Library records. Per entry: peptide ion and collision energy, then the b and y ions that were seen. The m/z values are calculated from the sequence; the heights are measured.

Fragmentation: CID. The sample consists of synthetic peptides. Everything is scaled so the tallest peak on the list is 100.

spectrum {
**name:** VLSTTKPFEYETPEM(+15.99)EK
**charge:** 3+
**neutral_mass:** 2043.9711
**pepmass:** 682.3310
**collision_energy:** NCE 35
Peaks
213.160: 8 [b2+]
325.147: 8 [y5++]
375.671: 10 [y6++]
440.192: 3 [y7++]
502.287: 5 [b5+]
521.724: 5 [y8++]
583.808: 5 [b10++]
630.382: 8 [b6+]
648.330: 20 [b11++]
649.286: 64 [y5+]
698.853: 19 [b12++]
708.305: 3 [y11++]
750.334: 34 [y6+]
772.353: 5 [y12++]
822.877: 10 [y13++]
873.401: 14 [y14++]
874.503: 5 [b8+]
879.376: 10 [y7+]
916.917: 100 [y15++]
949.940: 2 [b16++]
973.459: 5 [y16++]
1003.546: 8 [b9+]
1042.440: 3 [y8+]
1166.609: 3 [b10+]
1295.652: 3 [b11+]
}

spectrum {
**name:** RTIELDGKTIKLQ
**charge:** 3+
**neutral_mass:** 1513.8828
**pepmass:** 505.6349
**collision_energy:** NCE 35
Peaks
147.076: 2 [y1+]
186.124: 9 [b3++]
194.631: 3 [y3++]
250.645: 1 [b4++]
258.156: 1 [b2+]
260.160: 5 [y2+]
301.697: 2 [y5++]
307.187: 2 [b5++]
364.701: 1 [b6++]
365.745: 1 [y6++]
371.240: 14 [b3+]
388.255: 8 [y3+]
393.211: 2 [b7++]
394.255: 73 [y7++]
451.769: 13 [y8++]
457.259: 17 [b8++]
500.283: 24 [b4+]
501.340: 3 [y4+]
564.325: 17 [b10++]
572.832: 10 [y10++]
602.387: 33 [y5+]
613.367: 20 [b5+]
628.372: 31 [b11++]
629.374: 14 [y11++]
679.898: 1 [y12++]
684.914: 59 [b12++]
728.394: 100 [b6+]
730.482: 7 [y6+]
785.415: 14 [b7+]
787.504: 2 [y7+]
902.531: 2 [y8+]
913.510: 5 [b8+]
}

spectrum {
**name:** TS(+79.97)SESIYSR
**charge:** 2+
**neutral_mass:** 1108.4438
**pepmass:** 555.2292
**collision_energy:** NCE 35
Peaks
175.119: 7 [y1+]
262.151: 28 [y2+]
269.053: 13 [b2+]
269.653: 2 [y4++]
313.169: 5 [y5++]
356.085: 3 [b3+]
377.690: 2 [y6++]
421.206: 9 [y7++]
425.214: 100 [y3+]
504.705: 4 [y8++]
538.298: 32 [y4+]
572.160: 2 [b5+]
625.330: 54 [y5+]
685.244: 3 [b6+]
754.373: 19 [y6+]
841.405: 31 [y7+]
848.307: 3 [b7+]
935.339: 2 [b8+]
1008.403: 1 [y8+]
}

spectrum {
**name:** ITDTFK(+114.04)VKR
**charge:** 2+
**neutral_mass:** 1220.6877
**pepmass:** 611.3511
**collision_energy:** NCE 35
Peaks
175.119: 3 [y1+]
215.139: 4 [b2+]
303.214: 10 [y2+]
322.714: 2 [y4++]
330.166: 3 [b3+]
396.248: 6 [y5++]
402.282: 14 [y3+]
431.214: 6 [b4+]
446.772: 59 [y6++]
504.285: 61 [y7++]
524.295: 2 [b8++]
554.809: 100 [y8++]
578.282: 10 [b5+]
644.420: 26 [y4+]
791.489: 20 [y5+]
820.420: 6 [b6+]
892.536: 16 [y6+]
919.488: 12 [b7+]
1007.563: 29 [y7+]
1047.583: 6 [b8+]
1108.611: 4 [y8+]
}

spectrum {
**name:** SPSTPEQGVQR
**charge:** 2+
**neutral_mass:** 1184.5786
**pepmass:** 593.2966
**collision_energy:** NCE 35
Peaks
175.119: 2 [y1+]
185.092: 8 [b2+]
272.124: 5 [b3+]
303.178: 4 [y2+]
373.172: 12 [b4+]
402.246: 2 [y3+]
407.214: 39 [y7++]
457.738: 9 [y8++]
459.267: 10 [y4+]
470.225: 10 [b5+]
501.254: 7 [y9++]
549.781: 12 [y10++]
587.326: 8 [y5+]
716.369: 6 [y6+]
727.326: 4 [b7+]
813.421: 100 [y7+]
883.416: 2 [b9+]
914.469: 11 [y8+]
1001.501: 10 [y9+]
1011.474: 3 [b10+]
}

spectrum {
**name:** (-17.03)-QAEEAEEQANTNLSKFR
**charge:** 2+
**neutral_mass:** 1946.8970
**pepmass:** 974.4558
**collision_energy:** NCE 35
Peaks
312.119: 21 [b3+]
322.187: 14 [y2+]
441.162: 28 [b4+]
450.282: 15 [y3+]
512.199: 33 [b5+]
525.788: 3 [y9++]
537.314: 40 [y4+]
589.817: 5 [y10++]
641.241: 24 [b6+]
650.398: 22 [y5+]
654.339: 23 [y11++]
718.860: 16 [y12++]
754.379: 46 [y13++]
764.441: 38 [y6+]
770.284: 15 [b7+]
818.900: 25 [y14++]
865.489: 50 [y7+]
883.421: 10 [y15++]
898.342: 2 [b8+]
918.940: 2 [y16++]
979.532: 43 [y8+]
1050.569: 100 [y9+]
1178.628: 72 [y10+]
1184.470: 9 [b11+]
1307.670: 51 [y11+]
1411.597: 19 [b13+]
1436.713: 19 [y12+]
1507.750: 6 [y13+]
1773.793: 7 [b16+]
}

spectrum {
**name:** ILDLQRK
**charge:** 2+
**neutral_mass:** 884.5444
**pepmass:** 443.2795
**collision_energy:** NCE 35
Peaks
147.113: 1 [y1+]
227.175: 17 [b2+]
272.682: 6 [y4++]
303.214: 4 [y2+]
330.195: 35 [y5++]
342.202: 20 [b3+]
386.737: 53 [y6++]
431.272: 14 [y3+]
544.357: 28 [y4+]
659.383: 100 [y5+]
739.446: 6 [b6+]
772.468: 10 [y6+]
}

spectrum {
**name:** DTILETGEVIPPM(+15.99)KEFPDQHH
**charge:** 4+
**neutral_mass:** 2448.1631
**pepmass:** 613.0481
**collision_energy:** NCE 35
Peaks
217.082: 3 [b2+]
317.141: 1 [y5++]
330.166: 3 [b3+]
390.675: 1 [y6++]
443.250: 2 [b4+]
460.212: 17 [y11+++]
497.906: 4 [y12+++]
530.929: 2 [y13+++]
536.221: 5 [y4+]
572.293: 2 [b5+]
573.943: 3 [y14+++]
592.761: 9 [y9++]
626.633: 7 [y16+++]
633.274: 4 [y5+]
641.288: 2 [y10++]
669.647: 29 [y17+++]
673.340: 3 [b6+]
689.814: 53 [y11++]
707.342: 100 [y18+++]
730.362: 4 [b7+]
745.037: 22 [y19+++]
765.372: 2 [b20+++]
770.900: 2 [b14++]
778.719: 1 [y20+++]
795.890: 2 [y13++]
835.421: 2 [b15++]
859.404: 2 [b8+]
860.412: 2 [y14++]
939.446: 2 [y16++]
958.473: 6 [b9+]
1003.967: 1 [y17++]
1071.557: 2 [b10+]
}

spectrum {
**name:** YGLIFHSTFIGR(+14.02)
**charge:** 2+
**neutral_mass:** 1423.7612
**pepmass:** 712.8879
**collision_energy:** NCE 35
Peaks
221.092: 4 [b2+]
246.156: 4 [y2+]
334.176: 24 [b3+]
347.698: 2 [y6++]
359.240: 6 [y3+]
409.713: 2 [b7++]
416.227: 10 [y7++]
447.260: 8 [b4+]
460.237: 2 [b8++]
489.761: 11 [y8++]
506.309: 8 [y4+]
533.771: 3 [b9++]
546.303: 21 [y9++]
590.313: 5 [b10++]
594.329: 9 [b5+]
602.846: 15 [y10++]
607.356: 20 [y5+]
631.356: 9 [y11++]
694.388: 100 [y6+]
731.388: 26 [b6+]
818.420: 9 [b7+]
831.447: 80 [y7+]
919.467: 3 [b8+]
978.516: 92 [y8+]
1066.536: 5 [b9+]
1091.600: 9 [y9+]
1179.620: 9 [b10+]
1236.641: 5 [b11+]
}